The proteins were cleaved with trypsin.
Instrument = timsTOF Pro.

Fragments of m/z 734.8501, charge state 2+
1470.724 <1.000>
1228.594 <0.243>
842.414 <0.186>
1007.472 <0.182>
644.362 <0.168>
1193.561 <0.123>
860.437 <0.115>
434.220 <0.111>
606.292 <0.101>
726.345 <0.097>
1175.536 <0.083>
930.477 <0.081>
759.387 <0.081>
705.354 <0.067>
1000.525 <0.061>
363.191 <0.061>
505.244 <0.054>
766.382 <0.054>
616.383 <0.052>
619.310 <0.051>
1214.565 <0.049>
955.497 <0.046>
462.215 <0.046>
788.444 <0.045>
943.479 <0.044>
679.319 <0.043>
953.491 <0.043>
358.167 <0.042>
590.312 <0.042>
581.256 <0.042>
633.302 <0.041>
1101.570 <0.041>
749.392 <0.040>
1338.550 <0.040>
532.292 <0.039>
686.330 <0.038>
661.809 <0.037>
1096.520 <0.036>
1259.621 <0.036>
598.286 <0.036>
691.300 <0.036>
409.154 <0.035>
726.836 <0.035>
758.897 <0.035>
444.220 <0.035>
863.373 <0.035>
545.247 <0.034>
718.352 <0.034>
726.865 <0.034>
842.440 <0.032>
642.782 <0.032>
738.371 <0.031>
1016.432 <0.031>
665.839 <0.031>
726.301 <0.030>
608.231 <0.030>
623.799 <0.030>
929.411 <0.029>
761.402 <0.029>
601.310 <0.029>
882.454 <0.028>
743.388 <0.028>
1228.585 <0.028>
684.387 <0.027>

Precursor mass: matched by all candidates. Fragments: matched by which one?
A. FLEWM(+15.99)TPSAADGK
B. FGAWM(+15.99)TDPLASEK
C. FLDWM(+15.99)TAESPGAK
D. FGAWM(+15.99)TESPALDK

Candidate B: FGAWM(+15.99)TDPLASEK. b and y ions that find a matching peak: 0 for A, 8 for B, 0 for C and 5 for D.

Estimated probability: 0.99
Peak labels: 842.414 y8-H2O, 1007.472 y9, 644.362 y6, 1193.561 y10, 860.437 y8, 434.220 y4, 1175.536 b11-H2O, 759.387 y7, 363.191 y3, 462.215 b4, 943.479 y9-CH4SO, 623.799 y11-H2O++